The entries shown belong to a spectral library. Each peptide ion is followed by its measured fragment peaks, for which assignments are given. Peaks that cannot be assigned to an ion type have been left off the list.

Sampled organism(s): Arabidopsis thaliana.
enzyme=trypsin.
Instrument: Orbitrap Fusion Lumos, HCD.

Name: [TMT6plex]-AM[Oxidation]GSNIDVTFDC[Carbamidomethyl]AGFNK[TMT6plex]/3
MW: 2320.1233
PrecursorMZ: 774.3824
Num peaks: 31
120.08 48 Imm-F
133.04 8 Imm-C(cam)
183.11 8 int(VT-H2O)
201.12 8 int(VT)
221.13 11 int(TF-CO)
229.12 9 int(ID)
230.17 51 tag ion
249.12 11 int(TF)
364.15 13 int(TFD)
376.28 44 y1
448.24 8 b2
473.29 9 y2-NH3
490.32 60 y2
592.30 12 b4
637.39 31 y3
642.34 8 b5-CH4SO
694.41 100 y4
706.34 55 b5
765.45 40 y5
819.42 31 b6
870.45 30 b7-CH4SO
925.48 24 y6
934.45 97 b7
969.52 13 b8-CH4SO
1033.52 53 b8
1040.51 31 y7
1070.57 9 b9-CH4SO
1116.56 24 b9-H2O
1134.57 26 b9
1187.57 18 y8
1288.63 9 y9
Probability correct: 0.99